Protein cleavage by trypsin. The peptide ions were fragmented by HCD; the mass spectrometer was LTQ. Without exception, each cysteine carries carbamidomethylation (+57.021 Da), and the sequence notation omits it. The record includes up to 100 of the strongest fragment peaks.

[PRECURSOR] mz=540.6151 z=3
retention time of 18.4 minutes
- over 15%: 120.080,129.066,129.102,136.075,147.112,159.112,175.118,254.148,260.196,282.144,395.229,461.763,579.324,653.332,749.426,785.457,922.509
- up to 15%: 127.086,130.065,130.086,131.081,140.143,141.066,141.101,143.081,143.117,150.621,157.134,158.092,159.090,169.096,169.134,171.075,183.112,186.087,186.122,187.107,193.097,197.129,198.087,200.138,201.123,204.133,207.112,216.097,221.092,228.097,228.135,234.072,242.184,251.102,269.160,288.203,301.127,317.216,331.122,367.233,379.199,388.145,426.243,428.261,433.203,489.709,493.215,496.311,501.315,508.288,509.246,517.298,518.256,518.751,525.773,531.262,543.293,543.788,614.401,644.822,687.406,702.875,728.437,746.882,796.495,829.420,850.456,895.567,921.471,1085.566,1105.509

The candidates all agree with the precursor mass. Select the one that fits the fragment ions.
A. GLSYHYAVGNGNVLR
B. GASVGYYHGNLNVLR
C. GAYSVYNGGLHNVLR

Option B. Ion types: b and y; matched: 3 for A, 14 for B and 4 for C.

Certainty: confident, 99%
Fragment assignments:
y1+	175.12
y2+	288.20
y4+	501.32
y5+	614.40
y6+	728.44
y7+	785.46
y8+	922.51
y8++	461.76
y9+	1085.57
y9++	543.29
y11++	653.33
y12++	702.88
b2+	129.07
b3+	216.10
y1-NH3+	158.09
y11-NH3++	644.82
b3-H2O+	198.09
imm. Y	136.08